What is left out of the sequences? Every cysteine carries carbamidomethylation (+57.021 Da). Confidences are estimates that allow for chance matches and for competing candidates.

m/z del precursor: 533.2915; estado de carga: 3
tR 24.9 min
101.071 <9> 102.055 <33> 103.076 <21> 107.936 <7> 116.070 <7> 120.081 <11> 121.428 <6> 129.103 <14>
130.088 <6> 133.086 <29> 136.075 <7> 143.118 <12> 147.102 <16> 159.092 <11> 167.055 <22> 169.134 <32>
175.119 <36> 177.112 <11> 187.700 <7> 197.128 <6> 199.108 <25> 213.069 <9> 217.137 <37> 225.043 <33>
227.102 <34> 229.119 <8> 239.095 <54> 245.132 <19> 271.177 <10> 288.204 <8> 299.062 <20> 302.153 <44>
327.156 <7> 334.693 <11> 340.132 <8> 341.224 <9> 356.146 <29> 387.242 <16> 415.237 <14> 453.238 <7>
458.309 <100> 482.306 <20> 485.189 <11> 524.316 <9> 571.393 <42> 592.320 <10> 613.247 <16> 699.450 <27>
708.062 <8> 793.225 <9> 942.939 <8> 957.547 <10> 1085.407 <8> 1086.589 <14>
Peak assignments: 101.07 (imm(Q)), 102.06 (imm(E)), 175.12 (y1), 217.14 (a2), 245.13 (b2), 271.18 (y2-NH3), 288.20 (y2), 302.15 (b3), 356.15 (PEE internal), 387.24 (a4), 415.24 (b4), 458.31 (y4), 485.19 (PEEE internal), 571.39 (y5), 592.32 (y10++), 613.25 (PEEEQ internal), 699.45 (y6), 1086.59 (y9)
Putative IDs:
1. IMGIPEEEQIGLLR, probability 99%
Elemental formula: C70H120N18O22S | Calculated monoisotopic mass: 1596.8545 Da | Mass error: -1.2 ppm | Share of listed intensity explained: 48% | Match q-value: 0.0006 | From protein: Myosin-9 (PAL_GLEAN10015410, L5KG11) | Protein positions: 328-341 | Residues the ladder does not order: I1-M2, G11-L12

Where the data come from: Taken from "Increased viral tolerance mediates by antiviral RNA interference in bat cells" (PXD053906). The biological material was derived from Pteropus alecto. Sample conditions: strain: PaKi (bat kidney cell line); material: cell lysate immunoprecipitate; treatment: Sindbis virus (SINV-GFP) infection; dose: MOI 0.5; time: 24 h post infection; extract: J2 anti-dsRNA antibody pull-down. The sample was digested using trypsin. The instrument in this experiment was Q Exactive HF; ions were fragmented by HCD.